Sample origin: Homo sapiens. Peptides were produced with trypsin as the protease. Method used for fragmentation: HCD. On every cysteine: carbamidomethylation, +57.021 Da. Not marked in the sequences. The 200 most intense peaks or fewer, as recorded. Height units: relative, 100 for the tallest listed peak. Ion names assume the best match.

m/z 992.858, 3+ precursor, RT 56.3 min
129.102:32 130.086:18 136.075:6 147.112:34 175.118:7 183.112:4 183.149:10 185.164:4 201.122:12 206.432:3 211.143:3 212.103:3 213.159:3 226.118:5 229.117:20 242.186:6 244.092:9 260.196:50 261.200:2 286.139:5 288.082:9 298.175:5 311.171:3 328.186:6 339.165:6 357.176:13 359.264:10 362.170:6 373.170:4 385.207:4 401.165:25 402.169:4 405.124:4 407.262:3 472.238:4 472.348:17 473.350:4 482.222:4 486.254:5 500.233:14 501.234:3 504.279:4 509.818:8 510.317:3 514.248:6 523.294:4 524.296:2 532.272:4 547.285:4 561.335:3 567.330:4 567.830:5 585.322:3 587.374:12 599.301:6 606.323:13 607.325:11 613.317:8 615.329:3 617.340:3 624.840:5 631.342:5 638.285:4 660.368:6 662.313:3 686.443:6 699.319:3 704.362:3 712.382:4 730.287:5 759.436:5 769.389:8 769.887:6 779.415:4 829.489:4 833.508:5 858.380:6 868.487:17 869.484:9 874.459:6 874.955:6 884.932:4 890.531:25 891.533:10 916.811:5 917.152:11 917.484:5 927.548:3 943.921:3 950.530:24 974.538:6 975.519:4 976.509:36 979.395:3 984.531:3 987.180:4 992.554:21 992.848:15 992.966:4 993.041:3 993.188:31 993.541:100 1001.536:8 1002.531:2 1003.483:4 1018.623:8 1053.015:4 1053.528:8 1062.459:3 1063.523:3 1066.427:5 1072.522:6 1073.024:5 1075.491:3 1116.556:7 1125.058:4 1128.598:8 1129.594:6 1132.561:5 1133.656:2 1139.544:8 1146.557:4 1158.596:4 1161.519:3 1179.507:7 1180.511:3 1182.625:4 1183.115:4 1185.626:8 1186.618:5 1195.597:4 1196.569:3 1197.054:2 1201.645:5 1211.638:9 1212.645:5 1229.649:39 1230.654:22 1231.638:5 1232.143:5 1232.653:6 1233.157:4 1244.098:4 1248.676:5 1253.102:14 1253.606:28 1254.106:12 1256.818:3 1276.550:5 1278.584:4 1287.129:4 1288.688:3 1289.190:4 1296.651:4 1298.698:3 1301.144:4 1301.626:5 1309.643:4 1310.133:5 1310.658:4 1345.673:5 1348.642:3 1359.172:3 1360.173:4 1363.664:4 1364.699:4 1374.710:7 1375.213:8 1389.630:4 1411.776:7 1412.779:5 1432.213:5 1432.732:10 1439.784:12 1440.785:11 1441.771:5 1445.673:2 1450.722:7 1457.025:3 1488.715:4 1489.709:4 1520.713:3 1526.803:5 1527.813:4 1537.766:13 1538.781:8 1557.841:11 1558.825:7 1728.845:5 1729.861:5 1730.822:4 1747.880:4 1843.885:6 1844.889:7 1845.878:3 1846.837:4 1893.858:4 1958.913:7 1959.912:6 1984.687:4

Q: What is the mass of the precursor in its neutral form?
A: It is 2975.552 Da, since (m/z − 1.00728) × 3 gives that value.

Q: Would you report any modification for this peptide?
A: Yes, this peptide has deamidation on N4.

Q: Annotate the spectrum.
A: y1-H2O (129.102), y1-NH3 (130.086), immonium Y (136.075), y1 (147.112), PI-CO internal (183.149), LV-CO internal (185.164), a2 (201.122), PI internal (211.143), LV internal (213.159), b2 (229.117), y2-H2O (242.186), y2 (260.196), y2 iso1 (261.200), b3 (286.139), DGN[Deamidated] internal (288.082), PIS internal (298.175), N[Deamidated]LV internal (328.186), y3 (359.264), PYT internal (362.170), a4 (373.170), GN[Deamidated]LV internal (385.207), b4 (401.165), b4 iso1 (402.169), SSDD internal (405.124), y4 (472.348), y4 iso1 (473.350), a5 (486.254), PISSD internal (500.233), PISSD internal iso1 (501.234), y9++ (509.818), y9++ iso1 (510.317), b5 (514.248), y10++ (567.330), y10++ iso1 (567.830), a6 (585.322), y5 (587.374), b11-H2O++ (606.323), b6 (613.317), b11++ (615.329), y11++ (624.840), y6 (686.443), b7 (712.382), y14++ (769.389), y14++ iso1 (769.887), y7 (833.508), b8 (868.487), b8 iso1 (869.484), y16++ (874.459), y16++ iso1 (874.955), y8 (890.531), y8 iso1 (891.533), y25+++ (916.811), y25+++ iso1 (917.152), y25+++ iso2 (917.484), precursor-NH3+++ (987.180), precursor+++ (992.848), precursor+++ iso1 (993.188), y9 (1018.623), b20-H2O++ (1063.523), b20++ (1072.522), b20++ iso1 (1073.024), b10 (1128.598), b10 iso1 (1129.594), y10 (1133.656), y21++ (1182.625), b22++ (1195.597), a11 (1201.645), b11-H2O (1211.638), b11-H2O iso1 (1212.645), b11 (1229.649), b11 iso1 (1230.654), y11-NH3 (1231.638), b23-H2O++ (1244.098), y11 (1248.676), b23++ (1253.102), b23++ iso1 (1253.606), b23++ iso2 (1254.106), y23++ (1288.688), y23++ iso1 (1289.190), b24-NH3++ (1301.144), b24++ (1309.643), b25++ (1359.172), y25++ (1374.710), y25++ iso1 (1375.213), y13-H2O (1432.732), b13 (1439.784), b13 iso1 (1440.785), y13 (1450.722), b14 (1526.803), b14 iso1 (1527.813), y14 (1537.766), y14 iso1 (1538.781), b17 (1843.885), b17 iso1 (1844.889), b17 iso2 (1845.878), b18 (1958.913), b18 iso1 (1959.912)

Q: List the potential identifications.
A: {"IDGN[Deamidated]LVVRPYTPISSDDDKGFVDLVIK": "99%"}